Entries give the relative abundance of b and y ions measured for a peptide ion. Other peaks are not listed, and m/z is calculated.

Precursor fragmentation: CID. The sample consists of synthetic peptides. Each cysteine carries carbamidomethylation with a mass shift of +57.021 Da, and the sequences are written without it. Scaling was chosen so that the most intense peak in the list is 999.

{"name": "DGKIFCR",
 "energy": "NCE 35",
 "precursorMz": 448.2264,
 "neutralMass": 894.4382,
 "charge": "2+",
 "peakList": [[173.056, 3, "b2"], [175.119, 115, "y1"], [207.621, 5, "b4++"], [281.155, 21, "b5++"], [298.155, 8, "y4++"], [301.151, 94, "b3"], [361.171, 9, "b6++"], [362.202, 141, "y5++"], [390.713, 999, "y6++"], [414.235, 241, "b4"], [482.218, 745, "y3"], [561.303, 29, "b5"], [595.302, 752, "y4"], [721.334, 119, "b6"], [723.397, 18, "y5"], [780.419, 7, "y6"]]}

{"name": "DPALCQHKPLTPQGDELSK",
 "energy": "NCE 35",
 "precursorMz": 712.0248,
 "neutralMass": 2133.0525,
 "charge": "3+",
 "peakList": [[213.087, 22, "b2"], [234.145, 35, "y2"], [284.124, 237, "b3"], [296.153, 4, "y5++"], [347.229, 88, "y3"], [397.208, 151, "b4"], [437.219, 328, "y8++"], [476.271, 306, "y4"], [487.743, 50, "y9++"], [524.256, 52, "b9++"], [557.239, 125, "b5"], [580.798, 215, "b10++"], [592.812, 679, "y11++"], [631.322, 320, "b11++"], [648.320, 245, "y6"], [656.859, 390, "y12++"], [679.848, 213, "b12++"], [685.297, 239, "b6"], [725.388, 104, "y13++"], [743.877, 12, "b13++"], [772.388, 154, "b14++"], [776.378, 49, "y7"], [789.418, 70, "y14++"], [822.356, 149, "b7"], [829.901, 253, "b15++"], [869.433, 732, "y15++"], [873.431, 999, "y8"], [894.423, 231, "b16++"], [925.975, 597, "y16++"], [950.451, 415, "b8"], [950.965, 415, "b17++"], [974.479, 257, "y9"], [994.481, 130, "b18++"], [1087.563, 34, "y10"], [1160.588, 15, "b10"], [1184.616, 416, "y11"], [1261.636, 100, "b11"], [1312.711, 15, "y12"]]}

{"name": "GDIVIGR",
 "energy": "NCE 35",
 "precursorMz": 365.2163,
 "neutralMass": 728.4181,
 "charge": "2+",
 "peakList": [[173.056, 48, "b2"], [175.119, 10, "y1"], [222.650, 2, "y4++"], [232.140, 263, "y2"], [279.192, 376, "y5++"], [286.140, 412, "b3"], [336.706, 5, "y6++"], [345.224, 834, "y3"], [385.208, 428, "b4"], [444.293, 999, "y4"], [498.292, 250, "b5"], [555.314, 12, "b6"], [557.377, 151, "y5"]]}

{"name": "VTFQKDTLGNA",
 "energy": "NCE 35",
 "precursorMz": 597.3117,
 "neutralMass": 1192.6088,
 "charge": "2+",
 "peakList": [[201.123, 126, "b2"], [204.098, 64, "y2"], [261.119, 137, "y3"], [348.192, 25, "b3"], [374.203, 97, "y4"], [423.719, 2, "y8++"], [467.256, 19, "b8++"], [475.251, 36, "y5"], [476.250, 165, "b4"], [495.766, 16, "b9++"], [497.254, 999, "y9++"], [547.777, 193, "y10++"], [552.788, 852, "b10++"], [590.278, 54, "y6"], [604.345, 29, "b5"], [718.373, 292, "y7"], [719.372, 122, "b6"], [820.420, 118, "b7"], [846.432, 179, "y8"], [933.504, 446, "b8"], [990.525, 141, "b9"], [993.500, 359, "y9"], [1094.548, 32, "y10"]]}

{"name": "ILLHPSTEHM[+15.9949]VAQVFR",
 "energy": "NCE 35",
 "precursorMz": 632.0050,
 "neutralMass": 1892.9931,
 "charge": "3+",
 "peakList": [[211.132, 45, "y3++"], [227.175, 78, "b2"], [239.163, 6, "b4++"], [275.161, 13, "y4++"], [322.187, 33, "y2"], [331.205, 5, "b6++"], [340.259, 54, "b3"], [360.214, 4, "y6++"], [421.256, 22, "y3"], [433.731, 80, "y7++"], [446.250, 47, "b8++"], [477.318, 153, "b4"], [502.261, 98, "y8++"], [514.780, 90, "b9++"], [549.314, 72, "y4"], [566.782, 60, "y9++"], [574.371, 56, "b5"], [588.298, 339, "b10++"], [617.306, 94, "y10++"], [620.352, 295, "y5"], [637.832, 11, "b11++"], [660.822, 66, "y11++"], [661.403, 66, "b6"], [709.348, 999, "y12++"], [719.420, 166, "y6"], [737.380, 123, "b13++"], [762.451, 46, "b7"], [777.878, 177, "y13++"], [834.420, 404, "y14++"], [860.448, 63, "b15++"], [866.455, 105, "y7"], [890.962, 70, "y15++"], [891.493, 106, "b8"], [1003.514, 28, "y8"], [1028.552, 21, "b9"], [1132.557, 5, "y9"], [1175.588, 2, "b10"], [1233.604, 1, "y10"], [1320.636, 5, "y11"], [1345.693, 2, "b12"], [1417.689, 5, "y12"]]}

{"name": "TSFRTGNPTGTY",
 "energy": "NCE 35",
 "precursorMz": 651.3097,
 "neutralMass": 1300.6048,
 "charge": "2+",
 "peakList": [[182.081, 2, "y1"], [189.087, 6, "b2"], [283.129, 109, "y2"], [325.666, 2, "b6++"], [336.155, 6, "b3"], [340.150, 75, "y3"], [431.214, 11, "b8++"], [441.198, 20, "y4"], [481.738, 49, "b9++"], [492.257, 180, "b4"], [510.249, 55, "b10++"], [538.251, 964, "y5"], [557.270, 177, "y10++"], [560.773, 869, "b11++"], [593.304, 64, "b5"], [600.786, 20, "y11++"], [650.326, 1, "b6"], [709.315, 34, "y7"], [764.369, 999, "b7"], [810.363, 101, "y8"], [861.421, 40, "b8"], [962.469, 279, "b9"], [966.464, 73, "y9"], [1019.490, 219, "b10"], [1113.532, 43, "y10"], [1120.538, 47, "b11"]]}

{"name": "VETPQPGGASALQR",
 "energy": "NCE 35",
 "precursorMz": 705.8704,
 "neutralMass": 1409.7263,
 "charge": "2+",
 "peakList": [[229.118, 17, "b2"], [303.178, 15, "y2"], [330.166, 36, "b3"], [380.209, 1, "y8++"], [416.262, 27, "y3"], [427.219, 3, "b4"], [428.735, 15, "y9++"], [487.299, 24, "y4"], [492.765, 11, "y10++"], [541.291, 999, "y11++"], [555.277, 170, "b5"], [574.331, 57, "y5"], [591.815, 497, "y12++"], [645.368, 23, "y6"], [652.330, 8, "b6"], [656.336, 12, "y13++"], [702.389, 5, "y7"], [759.411, 21, "y8"], [766.373, 10, "b8"], [837.410, 32, "b9"], [856.464, 760, "y9"], [924.442, 12, "b10"], [984.522, 28, "y10"], [995.479, 14, "b11"], [1081.575, 143, "y11"], [1108.563, 20, "b12"], [1182.623, 27, "y12"], [1236.622, 28, "b13"], [1311.665, 1, "y13"]]}

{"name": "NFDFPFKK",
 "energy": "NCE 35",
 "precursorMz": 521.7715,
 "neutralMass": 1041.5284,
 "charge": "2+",
 "peakList": [[147.113, 3, "y1"], [260.168, 1, "y4++"], [262.119, 343, "b2"], [275.208, 34, "y2"], [333.702, 32, "y5++"], [377.146, 261, "b3"], [391.216, 35, "y6++"], [422.276, 20, "y3"], [464.750, 339, "y7++"], [621.267, 13, "b5"], [666.397, 565, "y5"], [768.335, 25, "b6"], [781.424, 999, "y6"], [896.430, 41, "b7"], [928.493, 33, "y7"]]}

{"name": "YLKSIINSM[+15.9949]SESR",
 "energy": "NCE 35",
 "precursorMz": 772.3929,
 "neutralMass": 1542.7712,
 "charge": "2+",
 "peakList": [[262.151, 92, "y2"], [277.155, 32, "b2"], [391.194, 19, "y3"], [405.250, 66, "b3"], [413.672, 4, "y7++"], [460.266, 12, "b8++"], [470.214, 17, "y8++"], [478.226, 77, "y4"], [492.282, 155, "b4"], [570.272, 29, "y10++"], [577.300, 39, "b10++"], [605.366, 218, "b5"], [625.261, 186, "y5"], [634.319, 999, "y11++"], [641.821, 9, "b11++"], [685.337, 9, "b12++"], [690.861, 111, "y12++"], [712.293, 195, "y6"], [718.450, 255, "b6"], [826.336, 574, "y7"], [832.493, 64, "b7"], [919.525, 30, "b8"], [939.420, 875, "y8"], [1052.504, 369, "y9"], [1066.560, 32, "b9"], [1139.536, 887, "y10"], [1153.592, 14, "b10"], [1267.631, 113, "y11"], [1282.635, 95, "b11"], [1369.667, 12, "b12"], [1380.715, 4, "y12"]]}

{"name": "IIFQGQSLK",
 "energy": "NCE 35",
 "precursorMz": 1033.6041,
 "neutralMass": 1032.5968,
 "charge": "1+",
 "peakList": [[347.229, 47, "y3"], [374.244, 16, "b3"], [475.287, 60, "y4"], [502.302, 44, "b4"], [532.309, 412, "y5"], [559.324, 57, "b5"], [660.367, 167, "y6"], [687.382, 124, "b6"], [774.414, 206, "b7"], [807.436, 999, "y7"], [887.499, 154, "b8"], [920.520, 120, "y8"]]}

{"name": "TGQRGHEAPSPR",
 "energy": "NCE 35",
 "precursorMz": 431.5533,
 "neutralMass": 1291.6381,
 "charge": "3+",
 "peakList": [[159.076, 12, "b2"], [175.119, 78, "y1"], [222.122, 40, "b4++"], [228.632, 148, "y4++"], [250.632, 13, "b5++"], [264.150, 27, "y5++"], [272.172, 49, "y2"], [319.162, 155, "b6++"], [359.204, 51, "y3"], [383.683, 458, "b7++"], [397.201, 72, "y7++"], [419.202, 999, "b8++"], [425.712, 335, "y8++"], [456.257, 797, "y4"], [467.728, 135, "b9++"], [503.762, 31, "y9++"], [511.244, 49, "b10++"], [527.294, 374, "y5"], [567.792, 31, "y10++"], [596.302, 21, "y11++"], [637.316, 50, "b6"], [656.336, 133, "y6"], [766.359, 24, "b7"], [793.395, 17, "y7"], [837.396, 19, "b8"], [850.417, 8, "y8"]]}